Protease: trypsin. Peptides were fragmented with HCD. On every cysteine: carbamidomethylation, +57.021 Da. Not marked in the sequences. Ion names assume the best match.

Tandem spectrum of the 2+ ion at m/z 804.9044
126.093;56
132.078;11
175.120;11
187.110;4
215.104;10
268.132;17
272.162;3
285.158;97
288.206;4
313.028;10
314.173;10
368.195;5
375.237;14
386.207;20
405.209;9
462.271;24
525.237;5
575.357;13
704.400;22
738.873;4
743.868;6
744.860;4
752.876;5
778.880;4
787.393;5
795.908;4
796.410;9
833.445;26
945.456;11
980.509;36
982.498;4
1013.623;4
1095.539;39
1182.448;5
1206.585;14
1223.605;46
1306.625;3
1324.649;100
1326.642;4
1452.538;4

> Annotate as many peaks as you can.
175.120 -> y1+ | 288.206 -> y2+ | 375.237 -> y3+ | 462.271 -> y4+ | 575.357 -> y5+ | 704.400 -> y6+ | 833.445 -> y7+ | 980.509 -> y8+ | 1095.539 -> y9+ | 1223.605 -> y10+ | 1324.649 -> y11+ | 285.158 -> b2+ | 386.207 -> b3+ | 1206.585 -> y10-NH3+ | 268.132 -> b2-NH3+ | 368.195 -> b3-H2O+

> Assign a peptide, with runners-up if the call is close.
  [+42.0106]-NKTQDFEELSSIR - 0.95

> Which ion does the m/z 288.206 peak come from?
m/z 288.206 corresponds to y2+, i.e. the last 2 residues (IR), charge 1+.

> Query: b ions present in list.
b2 and b3.